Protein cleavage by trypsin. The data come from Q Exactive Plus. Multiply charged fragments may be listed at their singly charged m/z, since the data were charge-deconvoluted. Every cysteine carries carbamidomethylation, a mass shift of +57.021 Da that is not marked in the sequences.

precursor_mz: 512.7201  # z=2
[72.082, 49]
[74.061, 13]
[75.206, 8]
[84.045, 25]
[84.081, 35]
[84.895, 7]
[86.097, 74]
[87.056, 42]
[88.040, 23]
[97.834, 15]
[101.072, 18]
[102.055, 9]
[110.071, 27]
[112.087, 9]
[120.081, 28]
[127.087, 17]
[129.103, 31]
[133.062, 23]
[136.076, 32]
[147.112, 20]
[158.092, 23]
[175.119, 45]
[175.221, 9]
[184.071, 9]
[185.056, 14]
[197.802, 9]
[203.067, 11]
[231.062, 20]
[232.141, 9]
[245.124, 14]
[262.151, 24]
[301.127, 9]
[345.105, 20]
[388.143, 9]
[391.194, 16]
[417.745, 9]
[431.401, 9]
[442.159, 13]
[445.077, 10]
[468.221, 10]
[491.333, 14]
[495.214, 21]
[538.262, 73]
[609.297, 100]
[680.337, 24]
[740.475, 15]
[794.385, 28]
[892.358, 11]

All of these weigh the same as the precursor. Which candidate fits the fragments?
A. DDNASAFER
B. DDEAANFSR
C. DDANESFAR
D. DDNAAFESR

Best fit: D
For the b and y ions, the match counts are 6 for A, 4 for B, 4 for C and 9 for D.

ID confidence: secure
Annotated peaks: immonium E-18 (84.045), immonium N (87.056), a1 (88.040), immonium E (102.055), immonium R-17 (112.087), immonium F (120.081), y1-17 (158.092), y1 (175.119), a2 (203.067), b2 (231.062), y2-17 (245.124), y2 (262.151), b3 (345.105), y3 (391.194), y4 (538.262), y5 (609.297), y6 (680.337), y7 (794.385)